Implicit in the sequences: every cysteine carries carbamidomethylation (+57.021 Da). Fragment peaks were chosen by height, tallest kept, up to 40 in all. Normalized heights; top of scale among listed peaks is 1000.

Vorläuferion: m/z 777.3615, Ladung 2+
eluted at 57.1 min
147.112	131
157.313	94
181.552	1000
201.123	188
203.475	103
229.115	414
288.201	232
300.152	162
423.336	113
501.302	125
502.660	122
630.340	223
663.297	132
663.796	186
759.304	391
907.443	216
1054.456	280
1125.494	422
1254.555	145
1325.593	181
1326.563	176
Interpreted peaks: 147.112 = y1, 501.302 = y5, 630.340 = y6, 907.443 = y8, 1254.555 = y11, 1325.593 = y12, 663.297 = y12^2+, 229.115 = b2, 300.152 = b3, 201.123 = a2, 663.796 = y12^2+ 13C
Sequence: VEAEAM[Oxidation]NYEGSPIK (good)
Molecular formula: C66H104N16O25S; Calculated mass: 1552.7079 Da; Mass error: +0.3 ppm; Intensity explained: 42%; From protein: Nucleophosmin (Npm1, Q61937)

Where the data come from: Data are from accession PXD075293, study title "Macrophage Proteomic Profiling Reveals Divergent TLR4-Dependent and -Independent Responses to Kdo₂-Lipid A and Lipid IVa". The sample was prepared from Mus musculus. The sample: strain: immortalized bone-marrow-derived macrophages (iBMDM); material: cells; genotype: AOAH knockout; treatment: Pam3CSK4 priming then transfected Kdo2-lipid A (double stimulation); time: 6 h priming then 24 h transfection. The peptides result from digestion with trypsin. MS2 spectra: HCD, acquired on LTQ Orbitrap Elite.